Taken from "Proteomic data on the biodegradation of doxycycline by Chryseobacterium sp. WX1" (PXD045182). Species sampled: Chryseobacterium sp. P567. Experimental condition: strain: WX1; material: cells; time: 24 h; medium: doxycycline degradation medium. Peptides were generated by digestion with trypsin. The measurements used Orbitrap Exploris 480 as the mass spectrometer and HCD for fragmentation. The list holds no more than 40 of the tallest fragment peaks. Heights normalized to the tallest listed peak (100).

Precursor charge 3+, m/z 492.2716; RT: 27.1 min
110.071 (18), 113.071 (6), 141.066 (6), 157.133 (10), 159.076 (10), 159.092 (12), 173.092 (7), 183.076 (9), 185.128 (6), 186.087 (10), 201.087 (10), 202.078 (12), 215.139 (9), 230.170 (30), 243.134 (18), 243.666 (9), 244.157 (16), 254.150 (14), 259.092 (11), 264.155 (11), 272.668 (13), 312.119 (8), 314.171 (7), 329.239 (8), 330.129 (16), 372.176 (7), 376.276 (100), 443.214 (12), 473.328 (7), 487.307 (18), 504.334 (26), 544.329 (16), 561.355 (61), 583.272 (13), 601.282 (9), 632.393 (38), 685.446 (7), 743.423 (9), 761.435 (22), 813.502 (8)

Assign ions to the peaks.
m/z 141.066: b2-H2O
m/z 157.133: int. AI-CO
m/z 159.076: b2
m/z 173.092: int. EA-CO
m/z 183.076: int. EA-H2O
m/z 185.128: int. AI
m/z 186.087: int. GQ
m/z 201.087: int. EA
m/z 215.139: int. TI
m/z 230.170: intact tag
m/z 243.134: int. IE
m/z 244.157: y2-NH3^2
m/z 254.150: b3-H2O
m/z 259.092: int. EE
m/z 272.668: y3-NH3^2
m/z 312.119: int. EEA-H2O
m/z 314.171: int. EAI
m/z 330.129: int. EEA
m/z 372.176: int. IEE
m/z 376.276: y1
m/z 443.214: int. IEEA
m/z 487.307: y2-NH3
m/z 504.334: y2
m/z 544.329: y3-NH3
m/z 561.355: y3
m/z 583.272: b6-H2O
m/z 601.282: b6
m/z 632.393: y4
m/z 743.423: y5-H2O
m/z 761.435: y5

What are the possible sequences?
GTIEEAIEAGQK(tmt), 0.99

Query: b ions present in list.
b2 and b6.

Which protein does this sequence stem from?
ATP synthase subunit beta (atpD, A0A1Z3W0T5, Chryseobacterium indologenes), residues 485 to 496 (other genes whose proteins hold it: 1).

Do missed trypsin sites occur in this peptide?
No, none.

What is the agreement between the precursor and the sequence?
Calc. m/z 492.2699, error +3.5 ppm.